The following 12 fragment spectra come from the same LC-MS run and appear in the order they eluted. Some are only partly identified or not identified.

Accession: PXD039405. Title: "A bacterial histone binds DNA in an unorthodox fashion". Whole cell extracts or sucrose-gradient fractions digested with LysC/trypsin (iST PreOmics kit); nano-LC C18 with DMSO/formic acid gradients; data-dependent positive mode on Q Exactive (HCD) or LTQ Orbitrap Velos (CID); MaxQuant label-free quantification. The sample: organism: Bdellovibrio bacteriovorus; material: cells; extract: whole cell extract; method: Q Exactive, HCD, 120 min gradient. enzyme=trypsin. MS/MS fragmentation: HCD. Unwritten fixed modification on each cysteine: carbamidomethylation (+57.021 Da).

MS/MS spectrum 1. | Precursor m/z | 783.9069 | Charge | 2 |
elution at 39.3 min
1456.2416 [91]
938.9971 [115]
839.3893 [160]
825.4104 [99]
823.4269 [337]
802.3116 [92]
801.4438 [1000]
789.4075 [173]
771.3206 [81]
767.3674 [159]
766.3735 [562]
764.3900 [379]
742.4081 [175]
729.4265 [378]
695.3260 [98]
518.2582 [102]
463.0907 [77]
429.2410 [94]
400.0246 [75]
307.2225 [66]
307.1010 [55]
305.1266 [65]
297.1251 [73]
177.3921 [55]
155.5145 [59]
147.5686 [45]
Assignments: none made
Suggested sequence: no reliable match

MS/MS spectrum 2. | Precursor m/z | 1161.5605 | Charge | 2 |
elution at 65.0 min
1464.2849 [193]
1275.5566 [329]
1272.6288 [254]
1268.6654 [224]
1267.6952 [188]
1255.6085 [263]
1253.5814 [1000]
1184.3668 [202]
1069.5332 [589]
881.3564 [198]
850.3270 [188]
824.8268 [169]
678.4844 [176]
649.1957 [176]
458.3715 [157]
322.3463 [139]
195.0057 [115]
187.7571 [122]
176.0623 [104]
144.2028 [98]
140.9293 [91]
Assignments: none made
Suggested sequence: no confident match

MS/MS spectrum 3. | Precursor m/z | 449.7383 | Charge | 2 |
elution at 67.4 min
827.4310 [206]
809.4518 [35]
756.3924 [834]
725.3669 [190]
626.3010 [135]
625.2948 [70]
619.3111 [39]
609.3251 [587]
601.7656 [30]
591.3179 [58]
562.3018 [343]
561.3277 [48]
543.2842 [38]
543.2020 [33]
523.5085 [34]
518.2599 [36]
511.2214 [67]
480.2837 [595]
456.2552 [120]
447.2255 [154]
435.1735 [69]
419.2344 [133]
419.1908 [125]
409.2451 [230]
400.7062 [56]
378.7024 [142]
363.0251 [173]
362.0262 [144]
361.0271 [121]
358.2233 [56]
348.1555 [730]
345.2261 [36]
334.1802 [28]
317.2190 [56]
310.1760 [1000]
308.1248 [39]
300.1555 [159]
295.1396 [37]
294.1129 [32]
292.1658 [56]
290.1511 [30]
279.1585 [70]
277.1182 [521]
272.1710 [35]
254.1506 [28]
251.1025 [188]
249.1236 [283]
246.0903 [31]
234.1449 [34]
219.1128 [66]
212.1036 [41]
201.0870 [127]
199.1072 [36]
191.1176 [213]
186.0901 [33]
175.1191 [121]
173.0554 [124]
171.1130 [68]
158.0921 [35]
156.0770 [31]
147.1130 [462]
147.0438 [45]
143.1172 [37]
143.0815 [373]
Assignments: none made
Suggested sequence: no reliable match

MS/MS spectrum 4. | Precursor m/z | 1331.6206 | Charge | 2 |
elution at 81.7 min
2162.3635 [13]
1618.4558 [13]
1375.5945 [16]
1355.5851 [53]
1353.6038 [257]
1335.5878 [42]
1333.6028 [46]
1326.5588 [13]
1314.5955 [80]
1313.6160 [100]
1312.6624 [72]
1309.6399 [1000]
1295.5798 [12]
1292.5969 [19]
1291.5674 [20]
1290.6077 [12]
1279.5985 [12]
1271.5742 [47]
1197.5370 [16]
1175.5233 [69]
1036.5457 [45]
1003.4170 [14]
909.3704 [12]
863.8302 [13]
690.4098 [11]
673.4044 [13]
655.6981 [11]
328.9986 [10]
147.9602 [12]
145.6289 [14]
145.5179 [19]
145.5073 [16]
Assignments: none made
Suggested sequence: not identified

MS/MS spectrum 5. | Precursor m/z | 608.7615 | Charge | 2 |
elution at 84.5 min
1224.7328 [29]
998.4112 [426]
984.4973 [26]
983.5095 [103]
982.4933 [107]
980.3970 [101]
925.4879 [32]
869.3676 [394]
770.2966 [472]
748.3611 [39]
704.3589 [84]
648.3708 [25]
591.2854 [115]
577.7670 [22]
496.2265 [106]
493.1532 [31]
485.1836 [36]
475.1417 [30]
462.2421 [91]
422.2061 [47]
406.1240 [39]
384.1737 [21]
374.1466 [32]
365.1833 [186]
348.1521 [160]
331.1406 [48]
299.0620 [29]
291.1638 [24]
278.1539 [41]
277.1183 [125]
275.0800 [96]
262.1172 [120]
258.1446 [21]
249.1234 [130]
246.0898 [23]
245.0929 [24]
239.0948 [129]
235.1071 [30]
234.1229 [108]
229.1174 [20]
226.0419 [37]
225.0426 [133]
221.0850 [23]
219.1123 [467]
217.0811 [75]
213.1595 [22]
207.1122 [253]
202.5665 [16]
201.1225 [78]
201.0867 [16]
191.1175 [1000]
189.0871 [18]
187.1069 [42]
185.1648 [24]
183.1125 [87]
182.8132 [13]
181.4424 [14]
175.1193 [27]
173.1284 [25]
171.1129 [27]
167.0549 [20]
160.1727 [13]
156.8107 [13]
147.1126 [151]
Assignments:
147.1126 y1
278.1539 y2
365.1833 y3
496.2265 y4
770.2966 y6
869.3676 y7
998.4112 y8
219.1123 b2
348.1521 b3
980.3970 y8-H2O
191.1175 a2
201.1225 EV-CO internal
229.1174 EV internal
246.0898 NM internal
249.1234 FE-CO internal
275.0800 CN internal
277.1183 FE internal
374.1466 VCN internal
406.1240 CNM internal
493.1532 CNMS internal
Suggested sequence: AFEVCNMSMK [firm, 99%]
Elemental formula: C50H81N13O16S3 | Species: Bdellovibrio bacteriovorus

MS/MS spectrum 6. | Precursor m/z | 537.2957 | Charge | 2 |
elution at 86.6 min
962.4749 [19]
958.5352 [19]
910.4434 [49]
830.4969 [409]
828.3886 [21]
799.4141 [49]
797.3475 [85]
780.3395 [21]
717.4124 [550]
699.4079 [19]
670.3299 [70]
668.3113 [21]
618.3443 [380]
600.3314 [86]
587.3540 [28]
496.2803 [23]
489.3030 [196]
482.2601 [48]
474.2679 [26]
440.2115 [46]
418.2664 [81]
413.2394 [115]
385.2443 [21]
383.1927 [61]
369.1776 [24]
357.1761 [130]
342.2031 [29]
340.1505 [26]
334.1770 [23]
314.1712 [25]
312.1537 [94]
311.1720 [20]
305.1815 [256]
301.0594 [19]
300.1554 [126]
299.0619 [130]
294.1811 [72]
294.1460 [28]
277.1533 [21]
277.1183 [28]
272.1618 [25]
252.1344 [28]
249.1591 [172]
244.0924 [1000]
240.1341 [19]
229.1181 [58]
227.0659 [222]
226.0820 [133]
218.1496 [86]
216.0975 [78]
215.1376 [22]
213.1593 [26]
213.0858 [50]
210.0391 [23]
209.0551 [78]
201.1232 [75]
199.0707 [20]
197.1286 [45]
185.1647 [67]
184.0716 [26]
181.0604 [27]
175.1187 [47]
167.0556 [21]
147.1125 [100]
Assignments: none made
Suggested sequence: no reliable match

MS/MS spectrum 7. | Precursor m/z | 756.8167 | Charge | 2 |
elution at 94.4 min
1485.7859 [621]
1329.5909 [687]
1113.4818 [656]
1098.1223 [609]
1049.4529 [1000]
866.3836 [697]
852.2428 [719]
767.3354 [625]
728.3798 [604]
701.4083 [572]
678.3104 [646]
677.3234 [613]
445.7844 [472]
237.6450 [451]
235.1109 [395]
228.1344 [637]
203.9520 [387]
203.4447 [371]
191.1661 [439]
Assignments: none made
Suggested sequence: unknown

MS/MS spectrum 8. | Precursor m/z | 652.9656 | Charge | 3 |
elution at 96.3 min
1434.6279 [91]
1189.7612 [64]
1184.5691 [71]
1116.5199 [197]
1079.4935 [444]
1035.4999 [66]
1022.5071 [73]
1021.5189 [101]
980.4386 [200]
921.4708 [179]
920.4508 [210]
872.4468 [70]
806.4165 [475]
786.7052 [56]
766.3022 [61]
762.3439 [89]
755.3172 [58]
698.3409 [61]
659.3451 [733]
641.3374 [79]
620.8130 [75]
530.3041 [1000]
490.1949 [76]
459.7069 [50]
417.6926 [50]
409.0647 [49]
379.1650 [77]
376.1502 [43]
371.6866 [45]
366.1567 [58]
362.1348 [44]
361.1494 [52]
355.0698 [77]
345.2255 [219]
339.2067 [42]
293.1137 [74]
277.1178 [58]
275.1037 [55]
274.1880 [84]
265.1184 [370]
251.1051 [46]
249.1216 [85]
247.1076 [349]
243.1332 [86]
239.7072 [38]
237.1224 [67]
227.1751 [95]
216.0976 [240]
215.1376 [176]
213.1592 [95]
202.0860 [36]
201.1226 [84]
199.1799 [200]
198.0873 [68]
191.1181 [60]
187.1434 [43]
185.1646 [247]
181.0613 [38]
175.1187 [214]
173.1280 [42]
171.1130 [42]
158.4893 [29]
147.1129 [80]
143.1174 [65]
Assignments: none made
Suggested sequence: unidentified

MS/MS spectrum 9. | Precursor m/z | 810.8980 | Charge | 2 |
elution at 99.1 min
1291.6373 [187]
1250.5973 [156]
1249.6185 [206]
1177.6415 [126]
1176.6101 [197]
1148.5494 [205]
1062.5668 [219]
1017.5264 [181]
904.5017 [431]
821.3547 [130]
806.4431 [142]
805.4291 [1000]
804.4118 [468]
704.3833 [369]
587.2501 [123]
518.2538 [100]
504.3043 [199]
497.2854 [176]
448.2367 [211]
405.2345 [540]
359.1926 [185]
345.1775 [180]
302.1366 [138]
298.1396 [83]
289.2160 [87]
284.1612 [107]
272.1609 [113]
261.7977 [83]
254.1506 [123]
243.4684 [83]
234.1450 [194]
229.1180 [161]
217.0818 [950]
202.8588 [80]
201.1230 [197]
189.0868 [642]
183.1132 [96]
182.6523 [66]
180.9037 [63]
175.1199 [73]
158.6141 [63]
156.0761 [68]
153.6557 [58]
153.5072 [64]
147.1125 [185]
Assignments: none made
Suggested sequence: unassigned

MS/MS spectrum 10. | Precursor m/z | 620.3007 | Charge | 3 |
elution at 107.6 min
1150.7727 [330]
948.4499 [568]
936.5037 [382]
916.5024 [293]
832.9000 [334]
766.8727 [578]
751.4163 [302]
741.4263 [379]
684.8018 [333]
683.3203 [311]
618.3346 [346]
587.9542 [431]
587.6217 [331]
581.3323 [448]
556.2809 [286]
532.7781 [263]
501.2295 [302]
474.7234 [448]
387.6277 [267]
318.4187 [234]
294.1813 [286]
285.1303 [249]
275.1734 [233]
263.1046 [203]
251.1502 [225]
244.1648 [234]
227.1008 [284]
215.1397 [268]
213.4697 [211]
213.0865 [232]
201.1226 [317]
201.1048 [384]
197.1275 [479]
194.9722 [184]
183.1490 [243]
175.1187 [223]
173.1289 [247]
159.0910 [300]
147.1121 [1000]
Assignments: none made
Suggested sequence: none found

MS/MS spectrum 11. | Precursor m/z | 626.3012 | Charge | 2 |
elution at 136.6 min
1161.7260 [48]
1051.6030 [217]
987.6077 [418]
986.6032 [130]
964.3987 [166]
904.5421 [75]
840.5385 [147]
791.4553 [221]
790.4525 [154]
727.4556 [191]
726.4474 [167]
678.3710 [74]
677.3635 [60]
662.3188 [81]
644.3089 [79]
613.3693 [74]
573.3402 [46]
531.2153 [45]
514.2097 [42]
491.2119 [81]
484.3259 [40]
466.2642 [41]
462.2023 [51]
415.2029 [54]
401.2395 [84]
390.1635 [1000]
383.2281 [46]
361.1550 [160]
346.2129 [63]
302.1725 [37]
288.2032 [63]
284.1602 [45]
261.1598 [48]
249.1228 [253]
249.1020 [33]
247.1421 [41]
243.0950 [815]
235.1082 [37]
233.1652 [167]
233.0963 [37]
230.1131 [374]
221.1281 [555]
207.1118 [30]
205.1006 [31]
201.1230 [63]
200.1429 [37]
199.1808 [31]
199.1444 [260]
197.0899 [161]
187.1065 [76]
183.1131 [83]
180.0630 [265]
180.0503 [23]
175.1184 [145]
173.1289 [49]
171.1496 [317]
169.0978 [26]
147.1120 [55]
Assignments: none made
Suggested sequence: not identified

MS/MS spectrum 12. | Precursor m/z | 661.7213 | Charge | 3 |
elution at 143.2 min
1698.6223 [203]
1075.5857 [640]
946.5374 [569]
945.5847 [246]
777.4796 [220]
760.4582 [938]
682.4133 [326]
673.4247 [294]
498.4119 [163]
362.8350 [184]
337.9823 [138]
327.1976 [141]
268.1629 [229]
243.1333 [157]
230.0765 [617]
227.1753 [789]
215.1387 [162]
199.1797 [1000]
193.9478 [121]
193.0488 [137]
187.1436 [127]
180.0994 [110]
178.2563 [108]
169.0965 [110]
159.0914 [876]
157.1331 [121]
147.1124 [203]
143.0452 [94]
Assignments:
147.1124 y1
673.4247 y6
760.4582 y7
946.5374 y8
1075.5857 y9
227.1753 b2
682.4133 b7
199.1797 a2
169.0965 PA internal
187.1436 TI-CO internal
215.1387 TI internal
243.1333 LE internal
159.0914 immonium W
Suggested sequence: LLSPAVTILEWSTNVVLK [good, 90%]
Elemental formula: C93H155N21O26 | Species: Bdellovibrio bacteriovorus